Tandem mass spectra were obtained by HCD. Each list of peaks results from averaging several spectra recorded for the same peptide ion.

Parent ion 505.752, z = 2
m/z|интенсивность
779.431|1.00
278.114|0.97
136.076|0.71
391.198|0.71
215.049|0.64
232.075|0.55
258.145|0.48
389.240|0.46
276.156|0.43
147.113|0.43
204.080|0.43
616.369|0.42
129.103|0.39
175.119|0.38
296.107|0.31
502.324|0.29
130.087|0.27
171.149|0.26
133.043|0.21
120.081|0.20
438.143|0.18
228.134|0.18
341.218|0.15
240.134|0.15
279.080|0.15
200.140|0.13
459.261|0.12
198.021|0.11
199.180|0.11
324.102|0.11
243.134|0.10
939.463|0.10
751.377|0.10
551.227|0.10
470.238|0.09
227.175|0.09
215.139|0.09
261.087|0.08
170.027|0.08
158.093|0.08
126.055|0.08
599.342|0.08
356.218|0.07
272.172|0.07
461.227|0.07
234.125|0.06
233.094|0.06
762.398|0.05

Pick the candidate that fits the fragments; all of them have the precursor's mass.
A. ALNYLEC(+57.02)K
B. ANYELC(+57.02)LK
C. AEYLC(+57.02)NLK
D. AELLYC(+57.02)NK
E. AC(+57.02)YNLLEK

AC(+57.02)YNLLEK, choice E. Per candidate, the matched b and y ions number 3 for A, 3 for B, 3 for C, 3 for D and 9 for E.

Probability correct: 0.99
Ions assigned: y6 (779.431), internal YN (278.114), Imm-Y (136.076), internal YNL (391.198), b2 (232.075), y2-H2O (258.145), y3 (389.240), y2 (276.156), y1 (147.113), a2 (204.080), y5 (616.369), y1-H2O (129.103), internal C(+57.02)Y-CO (296.107), y4 (502.324), y1-NH3 (130.087), Imm-C(cam) (133.043), internal C(+57.02)YN (438.143), internal NL (228.134), internal NLL (341.218), internal NL-CO (200.140), internal LL-CO (199.180), internal C(+57.02)Y (324.102), internal LE (243.134), y7 (939.463), internal C(+57.02)YNL (551.227), y7++ (470.238), internal LL (227.175), internal LE-CO (215.139), y5-NH3 (599.342), internal LLE (356.218), y7-H2O++ (461.227), y6-NH3 (762.398)